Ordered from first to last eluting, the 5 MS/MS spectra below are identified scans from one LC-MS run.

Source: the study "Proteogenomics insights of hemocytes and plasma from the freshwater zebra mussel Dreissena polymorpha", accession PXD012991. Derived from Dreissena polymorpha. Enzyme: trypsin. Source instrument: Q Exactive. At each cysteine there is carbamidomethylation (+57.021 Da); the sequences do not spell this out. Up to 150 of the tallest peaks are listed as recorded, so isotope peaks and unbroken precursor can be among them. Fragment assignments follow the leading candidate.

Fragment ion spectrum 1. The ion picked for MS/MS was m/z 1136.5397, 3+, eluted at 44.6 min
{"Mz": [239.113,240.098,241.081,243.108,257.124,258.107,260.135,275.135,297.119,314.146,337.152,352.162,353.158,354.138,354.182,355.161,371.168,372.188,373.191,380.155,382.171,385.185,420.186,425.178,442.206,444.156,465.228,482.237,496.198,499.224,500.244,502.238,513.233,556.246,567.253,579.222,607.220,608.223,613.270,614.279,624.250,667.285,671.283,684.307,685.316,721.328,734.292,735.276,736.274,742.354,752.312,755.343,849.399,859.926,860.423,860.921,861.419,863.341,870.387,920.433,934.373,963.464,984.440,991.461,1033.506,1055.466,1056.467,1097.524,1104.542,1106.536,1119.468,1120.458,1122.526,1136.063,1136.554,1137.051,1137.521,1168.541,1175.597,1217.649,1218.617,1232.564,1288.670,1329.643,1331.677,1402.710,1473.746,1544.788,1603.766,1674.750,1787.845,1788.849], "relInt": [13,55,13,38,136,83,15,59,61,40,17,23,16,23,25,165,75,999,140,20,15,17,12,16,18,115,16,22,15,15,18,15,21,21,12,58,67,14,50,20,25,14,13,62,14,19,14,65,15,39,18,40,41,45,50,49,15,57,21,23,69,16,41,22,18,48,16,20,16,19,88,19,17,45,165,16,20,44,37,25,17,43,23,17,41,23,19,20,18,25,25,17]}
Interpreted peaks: 239.11 -> b2-H2O | 240.10 -> b2-NH3 | 243.11 -> GGQ internal | 257.12 -> b2 | 258.11 -> y2-NH3 | 275.14 -> y2 | 297.12 -> b3-NH3 | 314.15 -> b3 | 355.16 -> y3-NH3 | 371.17 -> GGQQ internal | 372.19 -> y3 | 373.19 -> y3 isotope | 385.19 -> QQQ internal | 420.19 -> YQQ internal | 442.21 -> QQAN internal | 444.16 -> b4-NH3 | 482.24 -> y4-H2O | 500.24 -> y4 | 607.22 -> b5-NH3 | 608.22 -> b5-NH3 isotope | 624.25 -> b5 | 734.29 -> b6-H2O | 735.28 -> b6-NH3 | 736.27 -> b6-NH3 isotope | 742.35 -> y7 | 752.31 -> b6 | 863.34 -> b7-NH3 | 934.37 -> b8-NH3 | 984.44 -> y10 | 1055.47 -> y11 | 1056.47 -> y11 isotope | 1097.52 -> b19-NH3++ | 1119.47 -> b10-NH3 | 1168.54 -> b21-NH3++ | 1232.56 -> b23-NH3++
Candidates, best first:
1. QQGM[Oxidation]YQQANAILAQHQQQQAAAGGQQGGQPQQ - 90%

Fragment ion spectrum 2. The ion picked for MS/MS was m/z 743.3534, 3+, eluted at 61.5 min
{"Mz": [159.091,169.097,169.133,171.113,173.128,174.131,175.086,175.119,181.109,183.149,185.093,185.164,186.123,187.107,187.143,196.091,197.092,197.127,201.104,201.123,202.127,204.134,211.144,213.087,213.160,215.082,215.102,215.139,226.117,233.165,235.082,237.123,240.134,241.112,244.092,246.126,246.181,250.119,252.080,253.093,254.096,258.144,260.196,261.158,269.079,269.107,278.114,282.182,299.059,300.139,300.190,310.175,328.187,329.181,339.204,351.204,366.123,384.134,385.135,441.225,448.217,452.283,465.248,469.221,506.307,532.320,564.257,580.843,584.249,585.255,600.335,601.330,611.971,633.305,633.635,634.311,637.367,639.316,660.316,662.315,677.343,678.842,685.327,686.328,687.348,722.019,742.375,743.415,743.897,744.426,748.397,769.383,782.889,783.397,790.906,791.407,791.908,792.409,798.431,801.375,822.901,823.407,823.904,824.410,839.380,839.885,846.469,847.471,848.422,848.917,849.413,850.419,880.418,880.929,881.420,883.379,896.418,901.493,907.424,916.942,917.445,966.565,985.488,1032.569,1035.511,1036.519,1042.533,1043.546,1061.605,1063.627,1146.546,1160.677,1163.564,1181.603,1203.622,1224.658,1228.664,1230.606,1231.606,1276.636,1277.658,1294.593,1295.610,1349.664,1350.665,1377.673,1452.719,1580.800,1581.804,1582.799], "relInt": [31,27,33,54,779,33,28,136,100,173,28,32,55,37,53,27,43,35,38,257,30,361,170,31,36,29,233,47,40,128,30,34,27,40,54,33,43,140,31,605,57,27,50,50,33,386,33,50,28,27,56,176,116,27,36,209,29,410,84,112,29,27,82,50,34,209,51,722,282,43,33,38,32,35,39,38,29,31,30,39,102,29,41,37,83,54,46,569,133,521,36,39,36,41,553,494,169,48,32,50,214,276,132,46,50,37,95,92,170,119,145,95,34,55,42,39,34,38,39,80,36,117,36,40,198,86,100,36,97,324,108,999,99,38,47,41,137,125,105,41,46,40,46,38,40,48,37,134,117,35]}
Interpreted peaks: 173.13 -> a2 | 174.13 -> a2 isotope | 186.12 -> y2-H2O | 187.11 -> y2-NH3 | 201.12 -> b2 | 202.13 -> b2 isotope | 204.13 -> y2 | 300.14 -> PMA internal | 351.20 -> y3 | 384.13 -> MHD internal | 385.14 -> MHD internal isotope | 441.23 -> a4 | 448.22 -> y4-NH3 | 465.25 -> y4 | 469.22 -> b4 | 584.25 -> b5 | 585.26 -> b5 isotope | 685.33 -> y6 | 686.33 -> y6 isotope | 722.02 -> p-CH4SO+++ | 790.91 -> y14-CH4SO++ | 791.41 -> y14-CH4SO++ isotope | 791.91 -> y14-CH4SO++ 2nd isotope | 792.41 -> y14-CH4SO++ 3rd isotope | 822.90 -> y14++ | 823.41 -> y14++ isotope | 823.90 -> y14++ 2nd isotope | 824.41 -> y14++ 3rd isotope | 848.42 -> y15-CH4SO++ | 848.92 -> y15-CH4SO++ isotope | 849.41 -> y15-CH4SO++ 2nd isotope | 880.42 -> y15++ | 883.38 -> b8 | 1042.53 -> y9 | 1181.60 -> y10-NH3 | 1580.80 -> y14-CH4SO | 1581.80 -> y14-CH4SO isotope | 1582.80 -> y14-CH4SO 2nd isotope
Candidates, best first:
1. SIMHDPMAM[Oxidation]RPFLGYNFGK - 85%
2. SIMHDPM[Oxidation]AMRPFLGYNFGK - 15%
The fragments leave the site open.

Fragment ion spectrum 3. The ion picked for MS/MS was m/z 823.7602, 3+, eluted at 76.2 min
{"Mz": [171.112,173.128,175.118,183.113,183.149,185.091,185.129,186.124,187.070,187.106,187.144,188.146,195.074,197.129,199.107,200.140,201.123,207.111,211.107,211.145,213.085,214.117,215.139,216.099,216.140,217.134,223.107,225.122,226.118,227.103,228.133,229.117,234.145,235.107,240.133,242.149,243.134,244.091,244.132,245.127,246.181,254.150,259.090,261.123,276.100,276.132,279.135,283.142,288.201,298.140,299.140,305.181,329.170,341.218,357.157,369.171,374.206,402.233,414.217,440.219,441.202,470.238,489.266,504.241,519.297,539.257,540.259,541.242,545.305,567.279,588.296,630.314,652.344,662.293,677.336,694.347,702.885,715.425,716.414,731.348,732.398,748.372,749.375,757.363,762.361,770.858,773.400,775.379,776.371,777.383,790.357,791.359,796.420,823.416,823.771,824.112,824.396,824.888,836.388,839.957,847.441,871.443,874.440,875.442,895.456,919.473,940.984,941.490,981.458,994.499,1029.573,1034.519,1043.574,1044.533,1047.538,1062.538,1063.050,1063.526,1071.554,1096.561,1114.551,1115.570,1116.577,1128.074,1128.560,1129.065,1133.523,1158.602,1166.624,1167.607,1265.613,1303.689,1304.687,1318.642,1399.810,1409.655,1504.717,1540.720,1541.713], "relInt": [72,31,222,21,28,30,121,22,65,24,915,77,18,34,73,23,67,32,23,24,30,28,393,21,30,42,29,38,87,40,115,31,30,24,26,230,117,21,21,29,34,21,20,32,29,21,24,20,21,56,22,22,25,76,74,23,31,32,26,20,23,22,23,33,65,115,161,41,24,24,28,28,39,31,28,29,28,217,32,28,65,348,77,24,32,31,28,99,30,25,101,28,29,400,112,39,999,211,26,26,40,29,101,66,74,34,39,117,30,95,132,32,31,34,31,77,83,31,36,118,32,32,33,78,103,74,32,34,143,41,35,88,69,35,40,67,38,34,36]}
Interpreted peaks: 187.14 -> a2 | 188.15 -> a2 isotope | 197.13 -> b2-H2O | 215.14 -> b2 | 216.14 -> b2 isotope | 246.18 -> y2 | 276.10 -> MGS internal | 357.16 -> PVC internal | 519.30 -> y4 | 652.34 -> y11++ | 715.43 -> y6 | 839.96 -> y14++ | 940.98 -> y16++ | 1029.57 -> y9 | 1062.54 -> y19++ | 1128.07 -> y20++ | 1166.62 -> y10 | 1303.69 -> y11 | 1304.69 -> y11 isotope
Candidates, best first:
1. TIMGSVSDYIVHHSNIPVCIVK - 90%

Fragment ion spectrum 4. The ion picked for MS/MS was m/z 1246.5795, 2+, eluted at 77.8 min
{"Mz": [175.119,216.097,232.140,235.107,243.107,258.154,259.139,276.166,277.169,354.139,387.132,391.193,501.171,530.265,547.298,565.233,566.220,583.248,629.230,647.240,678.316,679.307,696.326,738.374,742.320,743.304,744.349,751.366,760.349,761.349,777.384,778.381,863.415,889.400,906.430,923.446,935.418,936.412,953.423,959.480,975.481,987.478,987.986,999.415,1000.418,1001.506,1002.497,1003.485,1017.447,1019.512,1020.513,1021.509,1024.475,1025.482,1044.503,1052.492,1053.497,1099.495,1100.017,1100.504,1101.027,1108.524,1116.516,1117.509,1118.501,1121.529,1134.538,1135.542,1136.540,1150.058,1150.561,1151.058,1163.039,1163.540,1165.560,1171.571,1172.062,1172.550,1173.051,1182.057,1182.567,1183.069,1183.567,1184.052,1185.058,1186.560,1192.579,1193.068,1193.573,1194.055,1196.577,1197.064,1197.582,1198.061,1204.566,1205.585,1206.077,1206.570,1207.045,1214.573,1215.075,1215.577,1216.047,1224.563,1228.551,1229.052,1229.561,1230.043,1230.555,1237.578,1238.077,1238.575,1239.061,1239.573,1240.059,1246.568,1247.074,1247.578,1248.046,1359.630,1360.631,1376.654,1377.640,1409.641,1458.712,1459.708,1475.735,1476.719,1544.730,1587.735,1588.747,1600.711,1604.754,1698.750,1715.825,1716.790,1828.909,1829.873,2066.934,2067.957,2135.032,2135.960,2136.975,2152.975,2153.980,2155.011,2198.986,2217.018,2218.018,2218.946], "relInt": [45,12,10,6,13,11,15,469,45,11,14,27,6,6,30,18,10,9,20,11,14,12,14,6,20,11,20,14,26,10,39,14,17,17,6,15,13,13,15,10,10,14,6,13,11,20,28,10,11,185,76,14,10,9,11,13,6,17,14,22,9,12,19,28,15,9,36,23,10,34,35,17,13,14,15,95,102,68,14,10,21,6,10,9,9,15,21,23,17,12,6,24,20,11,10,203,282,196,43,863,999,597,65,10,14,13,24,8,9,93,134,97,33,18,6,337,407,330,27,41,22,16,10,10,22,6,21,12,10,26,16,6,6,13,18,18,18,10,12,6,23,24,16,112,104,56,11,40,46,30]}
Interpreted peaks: 175.12 -> y1 | 243.11 -> QN internal | 258.15 -> y2-H2O | 259.14 -> y2-NH3 | 276.17 -> y2 | 277.17 -> y2 isotope | 387.13 -> b3-H2O | 391.19 -> y3 | 501.17 -> b4-H2O | 530.27 -> y4-NH3 | 547.30 -> y4 | 583.25 -> b5-CH4SO | 629.23 -> b5-H2O | 647.24 -> b5 | 696.33 -> b6-CH4SO | 738.37 -> y12++ | 742.32 -> b6-H2O | 743.30 -> b6-NH3 | 760.35 -> y6-NH3 | 761.35 -> y6-NH3 isotope | 777.38 -> y6 | 778.38 -> y6 isotope | 889.40 -> y7-NH3 | 906.43 -> y7 | 923.45 -> y15++ | 987.48 -> y16++ | 987.99 -> y16++ isotope | 999.42 -> b8-H2O | 1000.42 -> b8-H2O isotope | 1001.51 -> y8-H2O | 1002.50 -> y8-NH3 | 1017.45 -> b8 | 1019.51 -> y8 | 1020.51 -> y8 isotope | 1021.51 -> y8 2nd isotope | 1044.50 -> y17++ | 1100.02 -> b18-H2O++ | 1100.50 -> b18-NH3++ | 1108.52 -> y18++ | 1116.52 -> b9 | 1117.51 -> y9-NH3 | 1134.54 -> y9 | 1135.54 -> y9 isotope | 1136.54 -> y9 2nd isotope | 1150.06 -> y19-CH4SO++ | 1150.56 -> y19-CH4SO++ isotope | 1151.06 -> y19-CH4SO++ 2nd isotope | 1182.06 -> y19++ | 1182.57 -> y19++ isotope | 1183.07 -> y19++ 2nd isotope | 1183.57 -> y19++ 3rd isotope | 1229.56 -> b10 | 1230.56 -> b10 isotope | 1237.58 -> p-H2O++ | 1238.08 -> p-H2O++ isotope | 1238.58 -> p-H2O++ 2nd isotope | 1359.63 -> y11-NH3 | 1360.63 -> y11-NH3 isotope | 1376.65 -> y11 | 1458.71 -> y12-NH3 | 1459.71 -> y12-NH3 isotope | 1475.74 -> y12 | 1587.74 -> y13-NH3 | 1588.75 -> y13-NH3 isotope | 1604.75 -> y13 | 1698.75 -> b14-NH3 | 1715.83 -> y14-NH3 | 1828.91 -> y15-NH3 | 2198.99 -> b18-H2O | 2217.02 -> b18 | 2218.02 -> b18 isotope
Candidates, best first:
1. EM[Oxidation]QNQLQEVLEDLETERDTR - 99%

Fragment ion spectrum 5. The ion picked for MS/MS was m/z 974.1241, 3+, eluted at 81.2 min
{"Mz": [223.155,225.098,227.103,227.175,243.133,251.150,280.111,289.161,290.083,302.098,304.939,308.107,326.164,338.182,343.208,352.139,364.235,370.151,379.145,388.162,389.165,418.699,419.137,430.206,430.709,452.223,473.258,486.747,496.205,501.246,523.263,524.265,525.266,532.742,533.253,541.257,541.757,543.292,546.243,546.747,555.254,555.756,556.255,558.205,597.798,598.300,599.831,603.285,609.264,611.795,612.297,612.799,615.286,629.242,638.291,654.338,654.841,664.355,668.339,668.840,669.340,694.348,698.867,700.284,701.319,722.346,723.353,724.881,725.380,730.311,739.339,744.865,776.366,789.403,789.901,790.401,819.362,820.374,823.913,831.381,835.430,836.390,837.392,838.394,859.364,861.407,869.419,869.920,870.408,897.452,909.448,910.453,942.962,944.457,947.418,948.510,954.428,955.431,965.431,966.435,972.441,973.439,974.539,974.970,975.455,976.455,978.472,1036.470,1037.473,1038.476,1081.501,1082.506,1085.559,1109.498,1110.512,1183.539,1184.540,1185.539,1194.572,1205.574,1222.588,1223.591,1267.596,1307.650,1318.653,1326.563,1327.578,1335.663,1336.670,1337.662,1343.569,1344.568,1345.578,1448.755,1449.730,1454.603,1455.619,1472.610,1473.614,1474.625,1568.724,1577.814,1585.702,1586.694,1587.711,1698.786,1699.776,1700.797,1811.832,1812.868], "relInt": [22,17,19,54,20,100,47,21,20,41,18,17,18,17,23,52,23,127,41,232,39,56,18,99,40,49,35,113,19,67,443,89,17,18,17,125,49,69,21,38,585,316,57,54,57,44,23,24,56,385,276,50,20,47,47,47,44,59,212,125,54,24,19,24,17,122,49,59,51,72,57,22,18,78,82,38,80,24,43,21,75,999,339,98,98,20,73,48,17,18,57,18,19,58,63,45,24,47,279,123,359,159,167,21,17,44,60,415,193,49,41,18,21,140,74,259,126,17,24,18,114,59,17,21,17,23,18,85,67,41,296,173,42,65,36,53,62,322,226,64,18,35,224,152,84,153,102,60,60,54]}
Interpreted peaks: 223.16 -> HL-CO internal | 225.10 -> SH internal | 227.10 -> EP internal | 227.18 -> LL internal | 243.13 -> EL internal | 251.15 -> HL internal | 280.11 -> CF-CO internal | 289.16 -> y2 | 290.08 -> EC internal | 308.11 -> CF internal | 338.18 -> SHL internal | 364.24 -> LHL internal | 370.15 -> b3-H2O | 379.15 -> CFA internal | 388.16 -> b3 | 389.17 -> b3 isotope | 418.70 -> y7++ | 452.22 -> y3 | 501.25 -> b4 | 523.26 -> y4 | 524.27 -> y4 isotope | 525.27 -> y4 2nd isotope | 546.75 -> b9-NH3++ | 555.25 -> b9++ | 555.76 -> b9++ isotope | 556.26 -> b9++ 2nd isotope | 603.29 -> b10-NH3++ | 611.80 -> b10++ | 612.30 -> b10++ isotope | 612.80 -> b10++ 2nd isotope | 615.29 -> b5 | 638.29 -> y5 | 668.34 -> b11++ | 668.84 -> b11++ isotope | 669.34 -> b11++ 2nd isotope | 724.88 -> b12++ | 725.38 -> b12++ isotope | 730.31 -> b6 | 739.34 -> y6 | 789.40 -> b13++ | 789.90 -> b13++ isotope | 790.40 -> b13++ 2nd isotope | 819.36 -> y7-NH3 | 836.39 -> y7 | 837.39 -> y7 isotope | 838.39 -> y7 2nd isotope | 859.36 -> b7 | 869.42 -> b14++ | 869.92 -> b14++ isotope | 942.96 -> b15++ | 947.42 -> y8-H2O | 954.43 -> b8-H2O | 965.43 -> y8 | 966.44 -> y8 isotope | 972.44 -> b8 | 973.44 -> b8 isotope | 978.47 -> b16++ | 1036.47 -> y9 | 1037.47 -> y9 isotope | 1038.48 -> y9 2nd isotope | 1081.50 -> a9 | 1082.51 -> a9 isotope | 1109.50 -> b9 | 1183.54 -> y10 | 1184.54 -> y10 isotope | 1185.54 -> y10 2nd isotope | 1222.59 -> b10 | 1223.59 -> b10 isotope | 1318.65 -> b11-NH3 | 1335.66 -> b11 | 1336.67 -> b11 isotope | 1343.57 -> y11 | 1344.57 -> y11 isotope | 1345.58 -> y11 2nd isotope | 1448.76 -> b12 | 1454.60 -> y12-H2O | 1472.61 -> y12 | 1473.61 -> y12 isotope | 1474.63 -> y12 2nd isotope | 1585.70 -> y13 | 1586.69 -> y13 isotope | 1698.79 -> y14 | 1699.78 -> y14 isotope
Candidates, best first:
1. YSHLNDELHLLIECFAEPTDAYNR - 99%